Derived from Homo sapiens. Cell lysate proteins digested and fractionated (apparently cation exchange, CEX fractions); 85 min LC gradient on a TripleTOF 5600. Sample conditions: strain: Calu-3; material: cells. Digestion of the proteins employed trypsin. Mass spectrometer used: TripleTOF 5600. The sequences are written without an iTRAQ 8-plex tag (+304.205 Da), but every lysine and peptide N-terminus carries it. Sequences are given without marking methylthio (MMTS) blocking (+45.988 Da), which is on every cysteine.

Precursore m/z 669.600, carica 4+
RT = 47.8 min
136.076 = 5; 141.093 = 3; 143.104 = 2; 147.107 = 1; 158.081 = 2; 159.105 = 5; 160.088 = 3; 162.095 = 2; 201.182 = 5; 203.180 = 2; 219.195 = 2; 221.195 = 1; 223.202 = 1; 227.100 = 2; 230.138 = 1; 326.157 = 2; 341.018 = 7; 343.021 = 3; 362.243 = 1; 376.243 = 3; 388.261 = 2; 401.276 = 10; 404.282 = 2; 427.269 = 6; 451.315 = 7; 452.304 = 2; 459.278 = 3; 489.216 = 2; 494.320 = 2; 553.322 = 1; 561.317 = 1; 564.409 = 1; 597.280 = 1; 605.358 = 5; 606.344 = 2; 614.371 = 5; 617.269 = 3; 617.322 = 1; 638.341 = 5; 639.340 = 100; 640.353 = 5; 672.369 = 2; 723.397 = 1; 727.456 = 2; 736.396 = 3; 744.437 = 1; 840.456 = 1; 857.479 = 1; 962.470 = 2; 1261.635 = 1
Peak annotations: 451.315 -> y1 +K; 614.371 -> y2 +Y; 727.456 -> y3 +L; 672.369 -> y8^2; 376.243 -> b1 +A; 605.358 -> b3 +TQ; 736.396 -> b4 +M; 1261.635 -> b10; 459.278 -> b2-18; 136.076 -> Imm-Y
Hits:
- ATQMPEGGQGAPPMYQLYK [90%]
Modified residues: only the fixed ones
Molecular formula: C105[13C]14H187N29[15N]2O34S2
Calculated monoisotopic mass: 2674.3709 Da
Backbone bonds with an ion: 8 of 18
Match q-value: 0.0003
Organism: Homo sapiens
Observed mass: 2674.371 Da
Stretches of unproven order: T2-Q3, P5-G10, P12-Q16